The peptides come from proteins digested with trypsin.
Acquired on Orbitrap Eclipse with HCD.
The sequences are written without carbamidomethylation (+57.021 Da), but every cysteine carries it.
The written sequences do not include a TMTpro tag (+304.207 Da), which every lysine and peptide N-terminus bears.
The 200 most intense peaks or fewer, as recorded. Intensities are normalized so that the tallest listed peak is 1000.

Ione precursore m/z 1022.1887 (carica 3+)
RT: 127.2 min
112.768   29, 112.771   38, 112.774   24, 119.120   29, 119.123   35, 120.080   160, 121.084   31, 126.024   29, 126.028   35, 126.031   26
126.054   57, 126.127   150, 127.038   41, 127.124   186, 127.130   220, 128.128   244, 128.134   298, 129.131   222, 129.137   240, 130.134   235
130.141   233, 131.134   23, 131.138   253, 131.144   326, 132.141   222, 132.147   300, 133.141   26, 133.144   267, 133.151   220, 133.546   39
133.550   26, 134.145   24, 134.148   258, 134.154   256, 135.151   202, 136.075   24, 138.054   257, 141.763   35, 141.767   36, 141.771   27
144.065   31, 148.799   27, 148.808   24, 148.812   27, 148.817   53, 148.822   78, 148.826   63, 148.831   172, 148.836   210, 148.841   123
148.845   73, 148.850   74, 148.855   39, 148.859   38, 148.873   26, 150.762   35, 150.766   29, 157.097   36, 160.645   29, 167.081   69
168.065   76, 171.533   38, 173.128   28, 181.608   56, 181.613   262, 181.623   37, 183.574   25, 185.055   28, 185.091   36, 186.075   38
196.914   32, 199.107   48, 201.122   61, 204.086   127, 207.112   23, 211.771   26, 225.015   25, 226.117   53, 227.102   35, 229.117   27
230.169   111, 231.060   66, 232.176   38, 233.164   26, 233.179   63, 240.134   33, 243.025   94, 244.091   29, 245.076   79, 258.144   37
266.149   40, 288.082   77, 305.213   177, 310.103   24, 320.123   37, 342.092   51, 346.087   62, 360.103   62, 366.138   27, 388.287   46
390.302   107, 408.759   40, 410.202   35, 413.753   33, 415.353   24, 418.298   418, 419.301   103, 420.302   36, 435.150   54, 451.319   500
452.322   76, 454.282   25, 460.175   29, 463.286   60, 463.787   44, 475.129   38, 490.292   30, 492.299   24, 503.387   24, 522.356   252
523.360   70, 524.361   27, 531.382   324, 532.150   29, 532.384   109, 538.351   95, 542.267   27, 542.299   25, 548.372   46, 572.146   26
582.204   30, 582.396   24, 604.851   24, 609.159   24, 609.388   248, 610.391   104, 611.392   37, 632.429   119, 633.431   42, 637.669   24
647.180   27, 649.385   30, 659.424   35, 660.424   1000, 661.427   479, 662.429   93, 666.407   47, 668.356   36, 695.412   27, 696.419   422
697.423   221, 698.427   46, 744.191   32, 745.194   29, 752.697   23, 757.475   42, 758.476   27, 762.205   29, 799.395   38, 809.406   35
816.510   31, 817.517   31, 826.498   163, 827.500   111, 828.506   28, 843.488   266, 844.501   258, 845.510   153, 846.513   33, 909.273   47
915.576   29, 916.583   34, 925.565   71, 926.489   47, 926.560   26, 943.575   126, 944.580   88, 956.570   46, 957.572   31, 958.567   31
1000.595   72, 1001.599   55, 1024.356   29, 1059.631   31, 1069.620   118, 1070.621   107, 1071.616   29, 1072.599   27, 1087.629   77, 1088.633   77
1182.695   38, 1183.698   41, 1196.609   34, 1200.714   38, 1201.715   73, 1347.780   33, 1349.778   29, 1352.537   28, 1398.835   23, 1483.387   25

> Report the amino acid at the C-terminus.
K, that is, lysine.

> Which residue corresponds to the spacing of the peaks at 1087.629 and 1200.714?
With a residue mass of 113.084, leucine or isoleucine (L/I) matches the gap of 113.085.

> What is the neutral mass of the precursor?
A neutral mass of 3063.544 Da follows from (m/z − 1.00728) × 3.

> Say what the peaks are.
451.319 (y1), 522.356 (y2), 609.388 (y3), 696.419 (y4), 843.488 (y5), 956.570 (y6), 418.298 (b1), 531.382 (b2), 660.424 (b3), 757.475 (b4), 943.575 (b6), 1000.595 (b7), 1087.629 (b8), 1200.714 (b9), 1347.780 (b10), 826.498 (b5-H2O), 925.565 (b6-H2O), 1069.620 (b8-H2O), 1182.695 (b9-H2O), 390.302 (a1), 503.387 (a2), 632.429 (a3), 915.576 (a6), 1059.631 (a8), 157.097 (int VG), 167.081 (int PS-H2O), 173.128 (int SL-CO), 185.091 (int PS), 199.107 (int EP-CO), 201.122 (int SL), 227.102 (int EP), 229.117 (int DL), 231.060 (int DD), 240.134 (int GSL-H2O), 245.076 (int DE), 258.144 (int GSL), 288.082 (int GDD), 320.123 (int FGD), 342.092 (int DDE-H2O), 346.087 (int DDD), 360.103 (int DDE), 435.150 (int FGDD), 475.129 (int DDED), 120.080 (imm. F), 305.213 (cleaved tag), 126.127 (reporter ion), 127.124 (reporter ion), 127.130 (reporter ion), 128.128 (reporter ion), 128.134 (reporter ion), 129.131 (reporter ion), 129.137 (reporter ion), 130.134 (reporter ion), 130.141 (reporter ion), 131.134 (reporter ion), 131.138 (reporter ion), 131.144 (reporter ion), 132.141 (reporter ion), 132.147 (reporter ion), 133.141 (reporter ion), 133.144 (reporter ion), 133.151 (reporter ion), 134.145 (reporter ion), 134.148 (reporter ion), 134.154 (reporter ion), 135.151 (reporter ion), 121.084 (imm. F M+1), 419.301 (b1 M+1), 420.302 (b1 M+2), 452.322 (y1 M+1), 523.360 (y2 M+1), 524.361 (y2 M+2), 532.384 (b2 M+1), 610.391 (y3 M+1), 611.392 (y3 M+2), 633.431 (a3 M+1), 661.427 (b3 M+1), 662.429 (b3 M+2), 697.423 (y4 M+1), 698.427 (y4 M+2), 758.476 (b4 M+1), 827.500 (b5-H2O M+1), 828.506 (b5-H2O M+2), 926.560 (b6-H2O M+1), 944.580 (b6 M+1), 957.572 (y6 M+1), 1001.599 (b7 M+1), 1070.621 (b8-H2O M+1), 1071.616 (b8-H2O M+2), 1088.633 (b8 M+1), 1183.698 (b9-H2O M+1)

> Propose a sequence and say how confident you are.
LLEPSVGSLFGDDEDDDLFSSAK (prob. 0.99)

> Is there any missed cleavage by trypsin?
It has none.

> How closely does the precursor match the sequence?
Calculated m/z 1022.1880 implies an error of +0.7 ppm.

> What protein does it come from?
WASH complex subunit 2A (WASHC2A, Q641Q2), residues 870 to 892; the same sequence is also encoded elsewhere (other genes: 1).